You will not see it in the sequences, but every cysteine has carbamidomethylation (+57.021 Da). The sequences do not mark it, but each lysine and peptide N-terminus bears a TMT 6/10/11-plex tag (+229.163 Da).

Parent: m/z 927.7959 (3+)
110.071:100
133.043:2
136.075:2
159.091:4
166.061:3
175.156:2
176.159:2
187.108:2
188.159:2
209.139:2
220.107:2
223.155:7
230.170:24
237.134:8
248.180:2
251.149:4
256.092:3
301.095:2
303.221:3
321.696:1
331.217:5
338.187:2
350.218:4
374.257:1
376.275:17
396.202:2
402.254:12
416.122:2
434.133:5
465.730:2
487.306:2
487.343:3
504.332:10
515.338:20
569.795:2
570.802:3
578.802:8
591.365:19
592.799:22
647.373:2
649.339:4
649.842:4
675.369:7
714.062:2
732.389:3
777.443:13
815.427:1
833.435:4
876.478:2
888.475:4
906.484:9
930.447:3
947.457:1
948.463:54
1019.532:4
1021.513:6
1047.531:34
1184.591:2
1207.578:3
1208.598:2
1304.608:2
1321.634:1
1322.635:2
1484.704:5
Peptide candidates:
#1 TAICGTDVHIYNWDEWSQK | secure, 99%
Molecular formula: C119[13C]8H187N29[15N]2O37S
Calculated monoisotopic mass: 2780.3634 Da
Precursor mass error: +0.9 ppm
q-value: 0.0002
Stretches of unproven order: N12-W13
Annotated peaks:
110.071:100 = imm H
133.043:2 = imm C(cam)
136.075:2 = imm Y
159.091:4 = imm W
166.061:3 = n/a
175.156:2 = n/a
176.159:2 = n/a
187.108:2 = n/a
188.159:2 = n/a
209.139:2 = VH-CO internal
220.107:2 = n/a
223.155:7 = HI-CO internal
230.170:24 = tag ion
237.134:8 = VH internal
248.180:2 = n/a
251.149:4 = HI internal
256.092:3 = n/a
301.095:2 = n/a
303.221:3 = a1
321.696:1 = n/a
331.217:5 = b1
338.187:2 = n/a
350.218:4 = VHI internal
374.257:1 = a2
376.275:17 = y1
396.202:2 = n/a
402.254:12 = b2
416.122:2 = n/a
434.133:5 = CGTD internal
465.730:2 = n/a
487.306:2 = y2-NH3
487.343:3 = a3
504.332:10 = y2
515.338:20 = b3
569.795:2 = n/a
570.802:3 = n/a
578.802:8 = n/a
591.365:19 = y3
592.799:22 = b9++
647.373:2 = a4
649.339:4 = b10++
649.842:4 = b10++ isotope
675.369:7 = b4
714.062:2 = n/a
732.389:3 = b5
777.443:13 = y4
815.427:1 = b6-H2O
833.435:4 = b6
876.478:2 = n/a
888.475:4 = y5-H2O
906.484:9 = y5
930.447:3 = b7-H2O
947.457:1 = n/a
948.463:54 = b7
1019.532:4 = a8
1021.513:6 = y6
1047.531:34 = b8
1184.591:2 = b9
1207.578:3 = n/a
1208.598:2 = n/a
1304.608:2 = y8-NH3
1321.634:1 = y8
1322.635:2 = y8 isotope
1484.704:5 = y9

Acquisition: Protein cleavage by trypsin.